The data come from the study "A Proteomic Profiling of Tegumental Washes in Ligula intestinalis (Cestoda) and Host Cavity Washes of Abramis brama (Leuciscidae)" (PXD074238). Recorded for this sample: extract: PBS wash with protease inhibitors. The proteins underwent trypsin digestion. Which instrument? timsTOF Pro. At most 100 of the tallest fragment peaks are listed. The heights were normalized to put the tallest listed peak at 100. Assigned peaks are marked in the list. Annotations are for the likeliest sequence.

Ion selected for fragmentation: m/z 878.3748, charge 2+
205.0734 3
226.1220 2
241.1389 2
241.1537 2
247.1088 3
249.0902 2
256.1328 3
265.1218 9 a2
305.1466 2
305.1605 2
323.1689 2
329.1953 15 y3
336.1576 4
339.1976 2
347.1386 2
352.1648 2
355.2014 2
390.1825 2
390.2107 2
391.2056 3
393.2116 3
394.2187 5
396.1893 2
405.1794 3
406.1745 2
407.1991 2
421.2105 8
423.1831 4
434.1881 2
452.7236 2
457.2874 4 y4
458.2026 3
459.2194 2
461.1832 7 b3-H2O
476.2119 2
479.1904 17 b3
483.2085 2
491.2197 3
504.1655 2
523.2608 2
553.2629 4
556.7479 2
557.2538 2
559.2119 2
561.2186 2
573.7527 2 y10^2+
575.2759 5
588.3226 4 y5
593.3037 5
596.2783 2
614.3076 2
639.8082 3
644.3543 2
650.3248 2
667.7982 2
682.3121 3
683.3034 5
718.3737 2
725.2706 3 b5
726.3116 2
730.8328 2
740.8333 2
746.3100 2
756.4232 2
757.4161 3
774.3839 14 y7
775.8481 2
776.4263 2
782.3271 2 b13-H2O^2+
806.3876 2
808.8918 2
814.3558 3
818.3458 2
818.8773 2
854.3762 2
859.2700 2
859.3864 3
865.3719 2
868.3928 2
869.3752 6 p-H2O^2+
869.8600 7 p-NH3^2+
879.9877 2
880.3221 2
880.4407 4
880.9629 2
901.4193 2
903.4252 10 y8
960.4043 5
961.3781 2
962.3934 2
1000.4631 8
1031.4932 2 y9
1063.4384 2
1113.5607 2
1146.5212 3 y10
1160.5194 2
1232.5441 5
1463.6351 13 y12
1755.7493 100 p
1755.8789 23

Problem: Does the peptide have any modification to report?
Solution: None to report.

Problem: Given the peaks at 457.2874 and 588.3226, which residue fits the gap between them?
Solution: It works out to 131.0352, which fits methionine (M) (residue mass 131.0405).

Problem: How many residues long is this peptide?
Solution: The peptide is 14 residues long.

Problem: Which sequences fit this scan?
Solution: EYWMDQEGEMKPGR, 0.99

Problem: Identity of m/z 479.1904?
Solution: What appears at m/z 479.1904 is b3, namely the first 3 residues (EYW), charge 1+.

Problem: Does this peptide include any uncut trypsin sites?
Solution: No missed cleavages.